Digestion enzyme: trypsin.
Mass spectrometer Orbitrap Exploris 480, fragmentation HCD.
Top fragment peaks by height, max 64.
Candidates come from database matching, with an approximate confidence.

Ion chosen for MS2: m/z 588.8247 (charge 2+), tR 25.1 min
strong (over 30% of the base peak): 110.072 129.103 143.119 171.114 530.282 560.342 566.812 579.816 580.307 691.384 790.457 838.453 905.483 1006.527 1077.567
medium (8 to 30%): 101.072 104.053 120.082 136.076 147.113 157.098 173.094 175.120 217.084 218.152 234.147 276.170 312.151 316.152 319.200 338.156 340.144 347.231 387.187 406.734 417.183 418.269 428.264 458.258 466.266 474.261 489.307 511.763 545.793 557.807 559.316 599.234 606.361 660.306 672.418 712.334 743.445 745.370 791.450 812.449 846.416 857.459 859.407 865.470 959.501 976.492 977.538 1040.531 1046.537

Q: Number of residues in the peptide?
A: It has 12 residues.

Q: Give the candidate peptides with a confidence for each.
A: VATDVMAAALSK, 99%

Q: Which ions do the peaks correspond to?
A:
- 104.053: imm M
- 129.103: y1-H2O
- 143.119: a2
- 147.113: y1
- 171.114: b2
- 173.094: AT internal
- 217.084: TD internal
- 234.147: y2
- 316.152: TDV internal
- 347.231: y3
- 387.187: b4
- 417.183: DVMA internal
- 418.269: y4
- 489.307: y5
- 530.282: y11-H2O++
- 560.342: y6
- 579.816: prec-H2O++
- 580.307: prec-NH3++
- 691.384: y7
- 790.457: y8
- 905.483: y9
- 1006.527: y10
- 1077.567: y11

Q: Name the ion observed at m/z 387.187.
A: m/z 387.187 represents b4, namely the first 4 residues (VATD), charge 1+.

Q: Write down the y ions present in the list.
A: y1, y2, y3, y4, y5, y6, y7, y8, y9, y10 and y11.

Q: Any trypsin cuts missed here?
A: No.

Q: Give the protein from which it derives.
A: Chemotaxis protein (C3Y92_14070, A0A4P6HNE6, Solidesulfovibrio carbinolicus), residues 57 to 68.